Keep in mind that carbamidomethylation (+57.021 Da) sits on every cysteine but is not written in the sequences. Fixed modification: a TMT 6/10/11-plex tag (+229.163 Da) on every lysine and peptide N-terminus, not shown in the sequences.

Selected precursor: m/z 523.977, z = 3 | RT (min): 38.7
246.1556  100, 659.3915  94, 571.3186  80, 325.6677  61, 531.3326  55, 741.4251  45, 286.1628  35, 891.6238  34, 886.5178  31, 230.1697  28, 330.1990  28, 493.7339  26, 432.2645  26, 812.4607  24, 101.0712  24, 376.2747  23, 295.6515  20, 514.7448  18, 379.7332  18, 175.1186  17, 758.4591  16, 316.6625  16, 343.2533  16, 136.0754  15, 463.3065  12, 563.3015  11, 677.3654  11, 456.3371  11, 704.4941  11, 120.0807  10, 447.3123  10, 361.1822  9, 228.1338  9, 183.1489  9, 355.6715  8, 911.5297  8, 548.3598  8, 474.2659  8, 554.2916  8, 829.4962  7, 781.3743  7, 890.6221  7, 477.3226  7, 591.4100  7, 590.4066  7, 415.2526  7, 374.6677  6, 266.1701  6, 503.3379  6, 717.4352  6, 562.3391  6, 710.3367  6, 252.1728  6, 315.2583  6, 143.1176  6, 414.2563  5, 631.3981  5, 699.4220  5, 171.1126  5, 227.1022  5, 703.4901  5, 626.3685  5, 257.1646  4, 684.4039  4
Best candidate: TTVQVAGLPLDAR
Chance of being right: 99%
Modified residues: only the fixed ones | Chemical formula: C66[13C]4H121N18[15N]O21 | Calculated mass: 1568.9089 Da | Bonds covered: 11 of 12 | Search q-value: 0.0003
Fragment annotation: 101.07: imm. Q, 143.12: int. VA-CO, 171.11: int. VA, 175.12: y1+, 228.13: int. VQ, 230.17: tag ion, 246.16: y2+, 286.16: y5++, 361.18: y3+, 414.26: b2-H2O+, 432.26: b2+, 474.27: y4+, 503.34: a3+, 531.33: b3+, 554.29: y5-NH3+, 571.32: y5+, 631.40: a4+, 659.39: b4+, 684.40: y6+, 741.43: y7+, 758.46: b5+, 812.46: y8+, 829.50: b6+, 886.52: b7+, 911.53: y9+

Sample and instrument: Biological source: Oceanidesulfovibrio marinus. Protease for the digest: trypsin. Instrument: Q Exactive Plus; fragmentation: HCD.